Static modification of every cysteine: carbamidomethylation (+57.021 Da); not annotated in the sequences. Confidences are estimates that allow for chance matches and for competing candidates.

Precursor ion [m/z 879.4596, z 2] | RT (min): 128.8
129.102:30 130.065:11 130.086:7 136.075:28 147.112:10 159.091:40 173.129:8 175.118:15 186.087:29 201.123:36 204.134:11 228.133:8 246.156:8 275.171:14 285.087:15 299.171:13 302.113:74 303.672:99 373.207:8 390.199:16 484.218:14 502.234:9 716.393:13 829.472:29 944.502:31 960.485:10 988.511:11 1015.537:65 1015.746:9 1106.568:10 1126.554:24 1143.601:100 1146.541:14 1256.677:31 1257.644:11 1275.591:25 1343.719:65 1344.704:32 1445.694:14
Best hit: WDISIQADLVEEIAR
Reliability: firm
Not ruled out: -
Mods: none | Molecular formula: C78H124N20O26 | Calculated monoisotopic mass: 1756.8996 Da | Cleavages seen: 10 of 14 | Taxon: Streptococcus mutans | Order not shown by the fragments: W1-D2, V10-I13
Annotation:
mz,ion
175.118,y1
246.156,y2
716.393,y6
829.472,y7
944.502,y8
1015.537,y9
1143.601,y10
1256.677,y11
1343.719,y12
302.113,b2
502.234,b4
484.218,b4-H2O
173.129,int(IS-CO)
201.123,int(IS)
159.091,immonium W

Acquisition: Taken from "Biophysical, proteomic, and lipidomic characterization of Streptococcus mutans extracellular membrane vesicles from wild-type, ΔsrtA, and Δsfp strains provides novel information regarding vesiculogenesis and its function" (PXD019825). The specimen is from Streptococcus mutans serotype C. The enzyme used for digestion was trypsin. The instrument used was Q Exactive HF.